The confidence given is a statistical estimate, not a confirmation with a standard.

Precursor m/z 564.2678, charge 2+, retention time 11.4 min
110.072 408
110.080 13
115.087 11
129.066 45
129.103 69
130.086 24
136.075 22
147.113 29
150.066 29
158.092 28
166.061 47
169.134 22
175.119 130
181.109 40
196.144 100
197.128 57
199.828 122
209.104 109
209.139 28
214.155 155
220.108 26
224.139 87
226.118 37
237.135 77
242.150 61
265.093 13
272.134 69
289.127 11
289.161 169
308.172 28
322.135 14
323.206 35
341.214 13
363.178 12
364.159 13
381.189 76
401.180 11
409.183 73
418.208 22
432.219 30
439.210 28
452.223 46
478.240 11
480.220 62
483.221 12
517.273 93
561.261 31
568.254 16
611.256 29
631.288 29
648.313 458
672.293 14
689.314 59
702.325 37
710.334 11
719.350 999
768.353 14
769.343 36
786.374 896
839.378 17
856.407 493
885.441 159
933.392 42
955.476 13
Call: GDVHAMVENR
P(correct): 0.99
Molecular formula: C45H74N16O16S; Calculated monoisotopic mass: 1126.5189 Da; Precursor mass error: +1.9 ppm; Share of listed intensity explained: 60%; Protein: Tetraspanin (552721, A0A7M7IN35); Protein's organism: Apis mellifera; Precursor neutral mass: 1126.521 Da; Order not shown by the fragments: G1-D2
Marked peaks:
y1 175.119
y2 289.161
y3 418.208
y4 517.273
y5 648.313
y6 719.350
y7 856.407
y8 955.476
y8²⁺ 478.240
b4 409.183
b5 480.220
b6 611.256
b7 710.334
b8 839.378
y1-NH3 158.092
y2-NH3 272.134
y3-NH3 401.180
y5-NH3 631.288
y6-NH3 702.325
a4 381.189
a5 452.223
HA-CO internal 181.109
HA internal 209.104
VH-CO internal 209.139
VH internal 237.135
VHA internal 308.172
VHAM internal 439.210
imm H 110.072

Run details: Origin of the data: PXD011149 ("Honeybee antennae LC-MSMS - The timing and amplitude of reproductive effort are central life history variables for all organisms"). The material is from Apis mellifera. Nurse bee antennae homogenized in liquid nitrogen, urea/thiourea/CHAPS lysis, trypsin digestion, high pH reversed-phase fractionation into 7 fractions; nano-LC-MS/MS on Q Exactive HF with EASY-nLC 1200; label-free quantification in PEAKS. enzyme=trypsin.